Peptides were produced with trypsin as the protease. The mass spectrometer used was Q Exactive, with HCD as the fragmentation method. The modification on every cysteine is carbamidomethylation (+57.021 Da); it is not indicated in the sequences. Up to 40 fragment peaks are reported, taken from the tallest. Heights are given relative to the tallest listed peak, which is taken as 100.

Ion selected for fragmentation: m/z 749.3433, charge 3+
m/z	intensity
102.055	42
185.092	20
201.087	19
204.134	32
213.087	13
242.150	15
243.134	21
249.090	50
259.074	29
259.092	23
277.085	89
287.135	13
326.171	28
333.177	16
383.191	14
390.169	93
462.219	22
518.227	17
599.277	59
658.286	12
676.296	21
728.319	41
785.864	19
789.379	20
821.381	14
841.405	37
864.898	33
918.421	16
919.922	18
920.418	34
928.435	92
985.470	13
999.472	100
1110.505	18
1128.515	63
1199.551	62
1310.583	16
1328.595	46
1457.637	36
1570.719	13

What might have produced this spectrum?
M[Oxidation]ELQSALEEAEASLEHEEGK
Estimated confidence: secure, 99%

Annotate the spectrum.
immonium E at 102.06; int(EA) at 201.09; y(2) at 204.13; b(2)-CH4SO at 213.09; int(LQ) at 242.15; int(EL) at 243.13; a(2) at 249.09; b(2)-H2O at 259.07; int(EE) at 259.09; b(2) at 277.09; int(QSA) at 287.14; b(3)-CH4SO at 326.17; y(3) at 333.18; b(3) at 390.17; y(4) at 462.22; b(4) at 518.23; y(5) at 599.28; b(6)-H2O at 658.29; b(6) at 676.30; y(6) at 728.32; y(14)^2+ at 785.86; b(7) at 789.38; y(15)^2+ at 821.38; y(7) at 841.41; y(16)^2+ at 864.90; b(8) at 918.42; y(17)-H2O^2+ at 919.92; y(17)-NH3^2+ at 920.42; y(8) at 928.44; y(18)^2+ at 985.47; y(9) at 999.47; y(10)-H2O at 1110.51; y(10) at 1128.52; y(11) at 1199.55; y(12)-H2O at 1310.58; y(12) at 1328.60; y(13) at 1457.64; y(14) at 1570.72

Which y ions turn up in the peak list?
y2, y3, y4, y5, y6, y7, y8, y9, y10, y11, y12, y13, y14, y15, y16 and y18.

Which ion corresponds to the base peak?
The ion y(9) gives the peak at m/z 999.472; it corresponds to the last 9 residues (ASLEHEEGK), charge 1+.

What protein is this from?
Myosin-7 (MYH7, P12883), residues 1538 to 1557.